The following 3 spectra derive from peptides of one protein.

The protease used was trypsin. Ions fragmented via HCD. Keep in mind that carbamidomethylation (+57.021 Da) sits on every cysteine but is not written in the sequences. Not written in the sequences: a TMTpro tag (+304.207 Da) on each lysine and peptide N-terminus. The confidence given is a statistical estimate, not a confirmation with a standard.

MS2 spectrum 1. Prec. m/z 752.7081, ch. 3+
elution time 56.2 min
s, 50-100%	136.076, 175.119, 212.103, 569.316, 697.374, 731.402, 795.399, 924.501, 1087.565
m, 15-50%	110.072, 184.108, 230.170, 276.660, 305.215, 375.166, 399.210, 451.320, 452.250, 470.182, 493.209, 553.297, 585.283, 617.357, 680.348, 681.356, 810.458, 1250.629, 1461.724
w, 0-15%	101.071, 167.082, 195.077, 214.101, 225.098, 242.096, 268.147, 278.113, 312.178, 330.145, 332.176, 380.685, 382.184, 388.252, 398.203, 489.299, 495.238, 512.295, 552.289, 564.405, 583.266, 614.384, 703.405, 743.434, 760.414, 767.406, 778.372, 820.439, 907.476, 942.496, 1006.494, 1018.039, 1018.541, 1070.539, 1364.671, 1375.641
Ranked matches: {"M(+15.99)TQNPNYYNLQGISHR": "99%"}
Peak identities: 175.12: y1 | 312.18: y2 | 399.21: y3 | 512.30: y4 | 569.32: y5 | 697.37: y6 | 810.46: y7 | 924.50: y8 | 1087.57: y9 | 1250.63: y10 | 1364.67: y11 | 1461.72: y12 | 452.25: b1 | 553.30: b2 | 681.36: b3 | 795.40: b4 | 1006.49: b6 | 382.18: y3-NH3 | 552.29: y5-NH3 | 680.35: y6-NH3 | 907.48: y8-NH3 | 1070.54: y9-NH3 | 489.30: b2-CH4SO | 617.36: b3-CH4SO | 731.40: b4-CH4SO | 778.37: b4-NH3 | 942.50: b6-CH4SO | 767.41: a4 | 184.11: internal NP-CO | 212.10: internal NP | 225.10: internal SH | 278.11: internal NY | 375.17: internal PNY | 101.07: imm(Q) | 110.07: imm(H) | 136.08: imm(Y) | 305.22: tag ion

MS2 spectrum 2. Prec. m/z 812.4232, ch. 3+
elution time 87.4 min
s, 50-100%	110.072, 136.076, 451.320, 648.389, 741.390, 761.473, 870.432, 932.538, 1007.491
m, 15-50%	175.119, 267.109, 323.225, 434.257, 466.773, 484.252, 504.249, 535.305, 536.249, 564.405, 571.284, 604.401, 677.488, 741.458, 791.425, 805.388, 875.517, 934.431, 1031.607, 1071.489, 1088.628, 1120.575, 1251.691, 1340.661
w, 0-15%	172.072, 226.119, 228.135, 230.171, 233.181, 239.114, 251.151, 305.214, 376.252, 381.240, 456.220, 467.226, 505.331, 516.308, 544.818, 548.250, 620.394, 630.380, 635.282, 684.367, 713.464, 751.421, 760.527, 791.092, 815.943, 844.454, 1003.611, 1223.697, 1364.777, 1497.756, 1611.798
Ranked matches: {"ETLLNGVGYLHEGLSPM(+15.99)ER": "99%"}
Peak identities: 175.12: y1 | 548.25: y4 | 635.28: y5 | 805.39: y7 | 934.43: y8 | 1071.49: y9 | 536.25: y9 2+ | 434.26: b1 | 535.31: b2 | 648.39: b3 | 761.47: b4 | 875.52: b5 | 932.54: b6 | 1031.61: b7 | 1088.63: b8 | 1251.69: b9 | 1364.78: b10 | 751.42: b11 2+ | 815.94: b12 2+ | 844.45: b13 2+ | 484.25: y4-CH4SO | 571.28: y5-CH4SO | 684.37: y6-CH4SO | 741.39: y7-CH4SO | 870.43: y8-CH4SO | 1007.49: y9-CH4SO | 504.25: y9-CH4SO 2+ | 1120.58: y10-CH4SO | 1340.66: y12-CH4SO | 630.38: b3-H2O | 620.39: a3 | 1003.61: a7 | 1223.70: a9 | 791.09: p-CH4SO 3+ | 172.07: internal NG | 228.14: internal LN | 239.11: internal HE-CO | 251.15: internal LH | 267.11: internal HE | 110.07: imm(H) | 136.08: imm(Y) | 305.21: tag ion | 791.43: p-CH4SO 3+ iso1

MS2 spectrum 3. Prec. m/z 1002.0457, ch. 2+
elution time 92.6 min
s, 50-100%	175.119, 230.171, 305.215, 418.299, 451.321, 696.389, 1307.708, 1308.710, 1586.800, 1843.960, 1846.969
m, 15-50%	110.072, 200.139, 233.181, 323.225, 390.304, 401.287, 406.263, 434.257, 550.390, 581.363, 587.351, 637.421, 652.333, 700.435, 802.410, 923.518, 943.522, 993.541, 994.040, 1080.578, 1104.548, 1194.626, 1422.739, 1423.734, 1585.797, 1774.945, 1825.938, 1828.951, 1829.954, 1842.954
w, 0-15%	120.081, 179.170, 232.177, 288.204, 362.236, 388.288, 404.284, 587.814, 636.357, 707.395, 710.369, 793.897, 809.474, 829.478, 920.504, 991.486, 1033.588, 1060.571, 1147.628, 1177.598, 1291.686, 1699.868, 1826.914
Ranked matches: {"LYDLNHNEIGELIR": "99%"}
Peak identities: 175.12: y1 | 288.20: y2 | 401.29: y3 | 587.35: y5 | 700.44: y6 | 829.48: y7 | 943.52: y8 | 1080.58: y9 | 1194.63: y10 | 1307.71: y11 | 1422.74: y12 | 1585.80: y13 | 418.30: b1 | 581.36: b2 | 696.39: b3 | 809.47: b4 | 923.52: b5 | 1060.57: b6 | 587.81: b7 2+ | 652.33: b8 2+ | 1177.60: y10-NH3 | 390.30: a1 | 993.54: p-NH3 2+ | 110.07: imm(H) | 305.22: tag ion | 994.04: p-NH3 2+ iso1 | 1308.71: y11 iso1

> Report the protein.
U5 small nuclear ribonucleoprotein 200 kDa helicase (SNRNP200, O75643, Homo sapiens).